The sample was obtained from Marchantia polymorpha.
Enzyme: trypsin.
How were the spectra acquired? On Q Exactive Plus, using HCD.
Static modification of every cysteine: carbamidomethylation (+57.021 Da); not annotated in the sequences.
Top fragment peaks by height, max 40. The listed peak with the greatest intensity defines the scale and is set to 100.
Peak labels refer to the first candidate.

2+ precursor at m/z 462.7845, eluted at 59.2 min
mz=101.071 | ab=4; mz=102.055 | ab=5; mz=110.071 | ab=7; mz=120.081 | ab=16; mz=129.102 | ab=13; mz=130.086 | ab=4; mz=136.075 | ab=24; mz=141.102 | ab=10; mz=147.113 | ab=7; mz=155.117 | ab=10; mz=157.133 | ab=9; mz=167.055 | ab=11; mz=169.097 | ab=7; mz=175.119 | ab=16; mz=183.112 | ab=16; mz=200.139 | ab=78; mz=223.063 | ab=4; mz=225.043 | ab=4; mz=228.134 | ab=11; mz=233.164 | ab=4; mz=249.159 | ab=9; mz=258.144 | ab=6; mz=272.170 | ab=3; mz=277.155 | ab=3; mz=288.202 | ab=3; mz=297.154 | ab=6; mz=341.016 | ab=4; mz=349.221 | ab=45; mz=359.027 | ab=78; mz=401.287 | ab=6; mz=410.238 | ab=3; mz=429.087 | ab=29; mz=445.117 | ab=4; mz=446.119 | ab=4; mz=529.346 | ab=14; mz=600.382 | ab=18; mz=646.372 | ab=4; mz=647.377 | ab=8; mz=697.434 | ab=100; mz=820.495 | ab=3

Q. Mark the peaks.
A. 101.07 imm(Q), 141.10 int(PA-28), 169.10 int(PA), 175.12 y1, 200.14 a2, 228.13 b2, 288.20 y2, 297.15 int(PAQ), 349.22 y6^2, 401.29 y3, 410.24 int(LPAQ), 529.35 y4, 600.38 y5, 697.43 y6

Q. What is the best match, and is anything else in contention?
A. {"NLPAQLIR": 0.99}

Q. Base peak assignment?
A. The ion at m/z 697.434 is y6, corresponding to the last 6 residues (PAQLIR), charge 1+.

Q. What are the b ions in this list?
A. b2.

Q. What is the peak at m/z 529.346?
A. Ion y4 is the peak at m/z 529.346: the last 4 residues (QLIR), charge 1+.

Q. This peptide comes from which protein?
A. Peroxidase (AXG93_1130s1730, A0A176VG79), residues 66 to 73.